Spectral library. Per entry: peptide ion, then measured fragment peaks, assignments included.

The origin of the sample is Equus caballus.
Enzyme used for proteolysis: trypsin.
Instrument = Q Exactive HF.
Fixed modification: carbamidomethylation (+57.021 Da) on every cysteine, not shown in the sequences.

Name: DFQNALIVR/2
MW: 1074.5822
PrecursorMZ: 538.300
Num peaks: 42
130.065 8
136.076 3
142.097 3
154.122 3
158.092 4 y1-NH3+
175.087 17
175.119 36 y1+
185.165 3
186.087 4 int NA
190.087 4
196.369 19
199.181 5 int LI-CO
200.163 3
214.155 3
217.098 10
226.083 4
227.176 4 int LI
235.108 100 a2+
239.593 2
243.109 2 int QN
245.092 4 b2-H2O+
257.162 4 y2-NH3+
263.103 9 b2+
271.179 2
274.187 18 y2+
297.119 4
299.172 11 int NAL
303.550 10
303.568 2
314.147 2 int QNA
356.763 2
370.245 4 y3-NH3+
387.272 25 y3+
467.726 2
500.355 24 y4+
569.750 2
571.392 29 y5+
668.412 3 y6-NH3+
685.435 37 y6+
796.471 19 y7-NH3+
813.495 20 y7+
970.544 3
Certainty: very strong, 99%